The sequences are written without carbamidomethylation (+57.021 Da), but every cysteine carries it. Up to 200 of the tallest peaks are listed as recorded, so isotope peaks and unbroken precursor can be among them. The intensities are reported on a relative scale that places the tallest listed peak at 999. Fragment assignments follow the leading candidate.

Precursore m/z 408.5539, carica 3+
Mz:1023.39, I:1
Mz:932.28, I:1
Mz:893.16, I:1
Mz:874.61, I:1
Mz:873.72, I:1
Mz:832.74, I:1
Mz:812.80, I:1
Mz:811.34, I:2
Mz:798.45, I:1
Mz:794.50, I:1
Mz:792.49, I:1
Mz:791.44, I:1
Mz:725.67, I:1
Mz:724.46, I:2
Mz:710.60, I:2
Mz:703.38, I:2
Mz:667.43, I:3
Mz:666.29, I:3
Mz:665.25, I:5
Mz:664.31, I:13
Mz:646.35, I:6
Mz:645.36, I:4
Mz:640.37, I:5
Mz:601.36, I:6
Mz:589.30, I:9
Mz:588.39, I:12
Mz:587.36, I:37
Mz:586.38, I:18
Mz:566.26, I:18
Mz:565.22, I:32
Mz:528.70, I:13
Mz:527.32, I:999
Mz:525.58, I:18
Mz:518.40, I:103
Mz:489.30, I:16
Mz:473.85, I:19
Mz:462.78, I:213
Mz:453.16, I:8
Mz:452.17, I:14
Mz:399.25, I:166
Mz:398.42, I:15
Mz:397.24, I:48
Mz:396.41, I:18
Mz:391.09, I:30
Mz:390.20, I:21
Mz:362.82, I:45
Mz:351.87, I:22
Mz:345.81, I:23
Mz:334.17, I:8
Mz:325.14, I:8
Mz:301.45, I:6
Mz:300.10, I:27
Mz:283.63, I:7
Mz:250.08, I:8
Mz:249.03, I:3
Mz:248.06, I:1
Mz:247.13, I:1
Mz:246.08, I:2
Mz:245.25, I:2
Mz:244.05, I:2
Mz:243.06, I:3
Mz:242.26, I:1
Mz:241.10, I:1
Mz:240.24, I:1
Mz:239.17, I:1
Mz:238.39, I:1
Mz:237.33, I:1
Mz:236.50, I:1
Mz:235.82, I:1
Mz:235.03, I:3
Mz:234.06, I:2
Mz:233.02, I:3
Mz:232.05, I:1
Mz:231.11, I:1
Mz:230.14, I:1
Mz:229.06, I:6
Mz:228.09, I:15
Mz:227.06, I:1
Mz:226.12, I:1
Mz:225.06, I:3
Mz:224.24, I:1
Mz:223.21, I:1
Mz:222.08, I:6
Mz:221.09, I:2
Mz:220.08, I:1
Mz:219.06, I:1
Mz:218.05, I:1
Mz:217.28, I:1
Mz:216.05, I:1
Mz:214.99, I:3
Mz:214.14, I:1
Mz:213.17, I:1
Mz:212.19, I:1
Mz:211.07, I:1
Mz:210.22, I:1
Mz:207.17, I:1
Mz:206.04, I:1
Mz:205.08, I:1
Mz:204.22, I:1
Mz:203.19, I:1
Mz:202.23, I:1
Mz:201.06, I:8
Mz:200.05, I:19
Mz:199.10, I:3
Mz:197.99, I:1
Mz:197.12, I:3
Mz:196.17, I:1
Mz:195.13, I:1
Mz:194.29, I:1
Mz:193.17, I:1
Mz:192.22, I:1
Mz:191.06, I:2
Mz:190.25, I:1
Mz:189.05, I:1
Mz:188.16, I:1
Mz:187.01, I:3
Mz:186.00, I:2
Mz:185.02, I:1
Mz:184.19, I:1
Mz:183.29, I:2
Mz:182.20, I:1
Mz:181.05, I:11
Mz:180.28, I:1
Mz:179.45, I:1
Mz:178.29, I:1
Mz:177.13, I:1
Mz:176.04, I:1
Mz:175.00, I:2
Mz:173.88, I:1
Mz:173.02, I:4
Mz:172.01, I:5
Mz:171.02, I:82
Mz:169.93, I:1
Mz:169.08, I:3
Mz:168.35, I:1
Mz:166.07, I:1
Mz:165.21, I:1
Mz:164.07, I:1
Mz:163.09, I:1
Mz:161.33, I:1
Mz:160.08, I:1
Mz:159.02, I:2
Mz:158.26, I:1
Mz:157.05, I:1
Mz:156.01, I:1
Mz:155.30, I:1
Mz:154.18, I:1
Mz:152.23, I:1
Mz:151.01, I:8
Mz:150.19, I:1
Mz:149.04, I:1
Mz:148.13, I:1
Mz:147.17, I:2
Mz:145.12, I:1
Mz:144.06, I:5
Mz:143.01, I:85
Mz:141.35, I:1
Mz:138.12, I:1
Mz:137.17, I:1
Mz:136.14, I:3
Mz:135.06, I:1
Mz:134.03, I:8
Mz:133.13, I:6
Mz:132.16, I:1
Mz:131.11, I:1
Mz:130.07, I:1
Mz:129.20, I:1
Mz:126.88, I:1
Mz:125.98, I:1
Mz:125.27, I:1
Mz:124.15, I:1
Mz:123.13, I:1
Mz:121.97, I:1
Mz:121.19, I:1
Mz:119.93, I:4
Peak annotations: 362.82 -> y6^2 | 462.78 -> y8^2 | 527.32 -> y9^2 | 351.87 -> y9^3 | 171.02 -> b2 | 397.24 -> y7-H2O^2 | 518.40 -> y9-H2O^2 | 143.01 -> a2
Shortlist:
#1 GLEISGTFTHR[+6.0201]: 99%
PTMs: a heavy SILAC label on R11
Elemental formula: C47[13C]6H84N16O17
Theoretical neutral mass: 1222.6402 Da
Error: -0.2 ppm
Bond coverage: 3 of 10
From protein: AP-2 complex subunit beta (AP2B1, P63010)
Protein's organism: Homo sapiens
Order taken from the database: G1-L2, I4-S5, G6-R11

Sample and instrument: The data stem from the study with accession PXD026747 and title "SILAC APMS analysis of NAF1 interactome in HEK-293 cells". Taxon: Homo sapiens. Conditions of this sample: strain: Flp-In T-REx 293; material: cells; time: 3 h induction. Digestion: trypsin. Instrument = LTQ Orbitrap Elite. The fragment scans are low resolution (about ±0.5 m/z).